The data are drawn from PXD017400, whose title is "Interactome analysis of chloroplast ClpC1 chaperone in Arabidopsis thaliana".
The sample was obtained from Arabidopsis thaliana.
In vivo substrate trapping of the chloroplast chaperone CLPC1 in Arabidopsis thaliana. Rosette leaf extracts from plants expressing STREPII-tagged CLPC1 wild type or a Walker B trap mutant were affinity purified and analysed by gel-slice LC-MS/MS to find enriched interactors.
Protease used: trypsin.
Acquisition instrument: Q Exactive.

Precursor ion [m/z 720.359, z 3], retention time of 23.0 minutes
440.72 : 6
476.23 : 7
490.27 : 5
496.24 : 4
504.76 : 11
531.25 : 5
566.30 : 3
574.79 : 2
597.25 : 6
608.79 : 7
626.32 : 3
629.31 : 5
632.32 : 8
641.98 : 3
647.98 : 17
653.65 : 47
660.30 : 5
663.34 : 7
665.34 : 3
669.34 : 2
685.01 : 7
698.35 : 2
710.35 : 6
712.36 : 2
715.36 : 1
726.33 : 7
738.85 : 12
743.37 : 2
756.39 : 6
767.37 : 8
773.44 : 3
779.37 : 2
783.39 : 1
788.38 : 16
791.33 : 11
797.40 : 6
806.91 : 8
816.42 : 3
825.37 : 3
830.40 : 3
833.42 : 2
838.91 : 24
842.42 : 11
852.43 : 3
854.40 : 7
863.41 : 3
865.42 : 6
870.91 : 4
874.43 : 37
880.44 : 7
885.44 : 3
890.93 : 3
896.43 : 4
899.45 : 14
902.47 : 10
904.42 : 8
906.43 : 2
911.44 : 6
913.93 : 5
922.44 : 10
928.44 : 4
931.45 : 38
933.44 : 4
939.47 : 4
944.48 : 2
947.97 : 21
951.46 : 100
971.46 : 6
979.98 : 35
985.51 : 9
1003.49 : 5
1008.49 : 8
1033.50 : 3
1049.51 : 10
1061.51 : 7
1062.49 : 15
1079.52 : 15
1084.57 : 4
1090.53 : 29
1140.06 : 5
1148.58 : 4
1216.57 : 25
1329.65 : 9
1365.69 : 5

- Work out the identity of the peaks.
  490.27: y5
710.35: y7
767.37: y8
854.40: y9
951.46: y10
476.23: y10++
1079.52: y11
1216.57: y12
608.79: y12++
1329.65: y13
665.34: y13++
738.85: y14++
788.38: y15++
838.91: y16++
874.43: y17++
931.45: y18++
979.98: y19++
653.65: y19+++
830.40: b8
971.46: b19++
933.44: y10-H2O
1061.51: y11-H2O
1062.49: y11-NH3
531.25: y11-H2O++
756.39: y15-CH4SO++
779.37: y15-H2O++
806.91: y16-CH4SO++
842.42: y17-CH4SO++
865.42: y17-H2O++
899.45: y18-CH4SO++
922.44: y18-H2O++
947.97: y19-CH4SO++
566.30: b6-H2O

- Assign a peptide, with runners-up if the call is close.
  - SLPNATVM[Oxidation]IHQPSGGYSGQAK (0.99)